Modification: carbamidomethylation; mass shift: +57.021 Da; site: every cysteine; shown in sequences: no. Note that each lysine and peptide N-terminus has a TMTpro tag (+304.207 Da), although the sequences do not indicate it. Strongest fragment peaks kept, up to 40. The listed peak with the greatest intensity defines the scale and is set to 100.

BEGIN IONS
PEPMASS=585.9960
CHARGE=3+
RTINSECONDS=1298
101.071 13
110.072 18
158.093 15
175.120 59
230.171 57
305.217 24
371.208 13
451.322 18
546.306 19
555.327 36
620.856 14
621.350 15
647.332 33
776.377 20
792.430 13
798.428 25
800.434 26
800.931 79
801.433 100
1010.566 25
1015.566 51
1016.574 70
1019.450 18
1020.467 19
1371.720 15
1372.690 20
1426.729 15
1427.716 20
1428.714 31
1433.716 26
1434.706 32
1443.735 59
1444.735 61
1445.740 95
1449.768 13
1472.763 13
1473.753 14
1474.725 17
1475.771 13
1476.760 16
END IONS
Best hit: KNEEMQNVR
Probability: 0.99
PTMs: only the fixed ones; Elemental formula: C61[13C]14H128N18[15N]4O23S; Calculated monoisotopic mass: 1754.9594 Da; Matched intensity: 20%; Backbone bonds with an ion: 5 of 8; Taxon: Mus musculus; Neutral mass: 1754.966 Da; Order taken from the database: N2-E3, Q6-V8
Ion assignments: 175.120 is y1+ | 555.327 is b4++ | 647.332 is y5+ | 305.217 is tag ion | 776.377 is y6+ | 1019.450 is y8+ | 158.093 is y1-NH3+ | 620.856 is b5++ | 101.071 is imm Q | 371.208 is y3-NH3+

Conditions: The sample was sourced from Mus musculus. Experimental condition: material: medial prefrontal cortex. Digestion of the proteins employed trypsin. Data were collected on Orbitrap Fusion Lumos.